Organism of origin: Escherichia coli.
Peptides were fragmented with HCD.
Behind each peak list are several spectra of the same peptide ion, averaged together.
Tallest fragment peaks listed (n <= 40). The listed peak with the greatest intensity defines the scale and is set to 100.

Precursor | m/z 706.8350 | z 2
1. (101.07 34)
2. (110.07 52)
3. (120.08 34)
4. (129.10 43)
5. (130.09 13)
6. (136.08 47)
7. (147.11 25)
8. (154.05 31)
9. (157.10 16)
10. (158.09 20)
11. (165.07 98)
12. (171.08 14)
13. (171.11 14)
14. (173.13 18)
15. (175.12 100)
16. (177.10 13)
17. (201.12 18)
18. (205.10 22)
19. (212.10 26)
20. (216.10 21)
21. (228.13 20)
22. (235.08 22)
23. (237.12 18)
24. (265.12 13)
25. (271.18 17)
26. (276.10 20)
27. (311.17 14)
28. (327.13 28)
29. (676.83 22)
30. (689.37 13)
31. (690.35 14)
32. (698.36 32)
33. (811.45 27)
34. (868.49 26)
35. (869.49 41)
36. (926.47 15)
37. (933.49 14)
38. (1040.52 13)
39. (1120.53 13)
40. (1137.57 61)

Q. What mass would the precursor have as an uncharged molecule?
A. 1411.655 Da, i.e. (m/z − 1.00728) × 2.

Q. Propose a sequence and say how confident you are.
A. M[Oxidation]QPNDITFFQR
Estimated probability: 0.99
Other candidates: none found

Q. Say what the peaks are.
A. immonium Q (101.07), immonium F (120.08), y_1-NH3+ (158.09), y_1+ (175.12), b_2-CH4SO+ (212.10), b_2+ (276.10), internal PND (327.13), y_5+ (698.36), y_6+ (811.45), y_7+ (926.47), y_8+ (1040.52), y_9-NH3+ (1120.53), y_9+ (1137.57)

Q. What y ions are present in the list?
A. y1, y5, y6, y7, y8 and y9.

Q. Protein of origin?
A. N(4)-acetylcytidine amidohydrolase (yqfB, P67603), residues 1 to 11.

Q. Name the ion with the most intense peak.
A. It is y_1+ at m/z 175.12: the last residue (R), charge 1+.

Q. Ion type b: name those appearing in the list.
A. b2.